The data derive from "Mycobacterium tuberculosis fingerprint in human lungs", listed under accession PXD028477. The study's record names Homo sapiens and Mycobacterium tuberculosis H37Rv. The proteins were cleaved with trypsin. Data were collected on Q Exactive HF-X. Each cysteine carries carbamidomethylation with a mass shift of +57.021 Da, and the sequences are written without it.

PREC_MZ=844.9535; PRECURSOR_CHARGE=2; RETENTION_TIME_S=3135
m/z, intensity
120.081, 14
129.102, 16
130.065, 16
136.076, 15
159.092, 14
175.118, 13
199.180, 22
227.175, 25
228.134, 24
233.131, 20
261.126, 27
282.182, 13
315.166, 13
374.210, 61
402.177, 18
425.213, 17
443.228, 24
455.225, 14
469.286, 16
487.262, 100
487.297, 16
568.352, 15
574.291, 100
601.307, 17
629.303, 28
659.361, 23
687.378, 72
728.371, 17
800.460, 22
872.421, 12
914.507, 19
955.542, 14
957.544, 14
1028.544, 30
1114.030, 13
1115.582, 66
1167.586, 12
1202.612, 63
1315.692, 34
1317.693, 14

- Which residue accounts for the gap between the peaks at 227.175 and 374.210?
  The two peaks differ by 147.035; this matches methionine (M) with oxidation, residue mass 147.035.

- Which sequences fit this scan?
  ILM[Oxidation]LSSNNILSPASGR
Confidence: secure, 99%
Alternatives: none found

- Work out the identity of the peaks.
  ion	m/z
y6	574.291
y5	487.262
y7	687.378
y11	1115.582
y12	1202.612
b3	374.210
y13	1315.692
y10	1028.544
internal LM[Oxidation]	261.126
b2	227.175
internal NI	228.134
a2	199.180
y8	800.460
internal LM[Oxidation]-28	233.131
y9	914.507
b4-18	469.286
b4	487.297
y1	175.118
b8-17	872.421

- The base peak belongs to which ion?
  m/z 574.291 represents y6, namely the last 6 residues (SPASGR), charge 1+.

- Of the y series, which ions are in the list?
  y1, y5, y6, y7, y8, y9, y10, y11, y12 and y13.

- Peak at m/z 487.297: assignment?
  m/z: 487.297 | Ion: b4 | Description: the first 4 residues (ILML), charge 1+

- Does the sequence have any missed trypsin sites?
  Missed cleavages: none.